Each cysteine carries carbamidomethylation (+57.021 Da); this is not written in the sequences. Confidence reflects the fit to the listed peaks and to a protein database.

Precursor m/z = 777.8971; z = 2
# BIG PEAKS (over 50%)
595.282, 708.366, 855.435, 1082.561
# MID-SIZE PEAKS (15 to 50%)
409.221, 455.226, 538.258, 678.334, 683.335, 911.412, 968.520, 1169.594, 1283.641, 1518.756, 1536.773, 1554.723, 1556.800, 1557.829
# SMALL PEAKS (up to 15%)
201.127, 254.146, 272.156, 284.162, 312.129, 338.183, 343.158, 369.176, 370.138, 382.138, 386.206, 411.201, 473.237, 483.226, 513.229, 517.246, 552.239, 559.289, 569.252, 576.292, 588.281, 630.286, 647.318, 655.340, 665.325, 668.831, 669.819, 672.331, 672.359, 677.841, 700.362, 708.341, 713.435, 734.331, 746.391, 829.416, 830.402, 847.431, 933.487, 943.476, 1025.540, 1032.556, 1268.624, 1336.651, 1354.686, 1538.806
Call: SLANSGGLFLGEAYR, probability 0.99
Mods: none
Error: -2.7 ppm
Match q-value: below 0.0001
Protein's organism: Caulobacter vibrioides
Residues the ladder does not order: S1-L2, Y14-R15
Fragment ions: y5 595.282, y10 1082.561, y6 708.366, y7 855.435, y11 1169.594, y12 1283.641, y3 409.221, y4 538.258, b5-18 455.226, b8-17 683.335, y8 968.520, y9 1025.540, b3 272.156, b9 847.431, b4 386.206, b5 473.237, y13^2 677.841, b4-17 369.176, y13 1354.686, b9-17 830.402, b8 700.362, b9-18 829.416, b3-18 254.146, y11-18^2 576.292, b2 201.127, y13-18 1336.651, y2 338.183, b10-17 943.476, y13-18^2 668.831, b6-17 513.229

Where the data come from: Species of origin: Caulobacter vibrioides NA1000. Cleaved with trypsin. What were the spectra measured on? timsTOF Pro.